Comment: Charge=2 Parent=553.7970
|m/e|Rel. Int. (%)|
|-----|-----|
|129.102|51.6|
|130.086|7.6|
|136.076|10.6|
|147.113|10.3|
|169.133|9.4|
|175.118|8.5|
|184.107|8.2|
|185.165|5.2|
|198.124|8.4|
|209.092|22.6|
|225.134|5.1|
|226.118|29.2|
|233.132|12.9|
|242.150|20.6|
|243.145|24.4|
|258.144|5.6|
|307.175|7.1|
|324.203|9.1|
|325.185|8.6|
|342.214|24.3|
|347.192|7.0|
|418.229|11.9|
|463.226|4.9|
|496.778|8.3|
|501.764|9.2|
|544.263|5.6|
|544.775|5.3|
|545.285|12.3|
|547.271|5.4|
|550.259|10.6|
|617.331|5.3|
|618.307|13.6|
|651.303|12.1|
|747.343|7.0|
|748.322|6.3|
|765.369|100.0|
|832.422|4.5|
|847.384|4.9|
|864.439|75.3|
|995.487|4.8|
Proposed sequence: NKVFAEAAEK, probability 0.99
Mods: none
Elemental formula: C49H79N13O16
Calculated monoisotopic mass: 1105.5768 Da
Precursor error: +2.4 ppm
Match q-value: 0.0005
Measured neutral mass: 1105.579 Da
Assigned peaks:
y1-H2O 129.102
y1-NH3 130.086
y1 147.113
b2-H2O 225.134
b2-NH3 226.118
b2 243.145
y2-H2O 258.144
b3-H2O 324.203
b3-NH3 325.185
b3 342.214
y3 347.192
y4 418.229
y9^2 496.778
parent-NH3^2 545.285
y5 547.271
y6 618.307
y7 765.369
y8 864.439

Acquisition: Proteins were subjected to digestion with trypsin. Method used for fragmentation: HCD.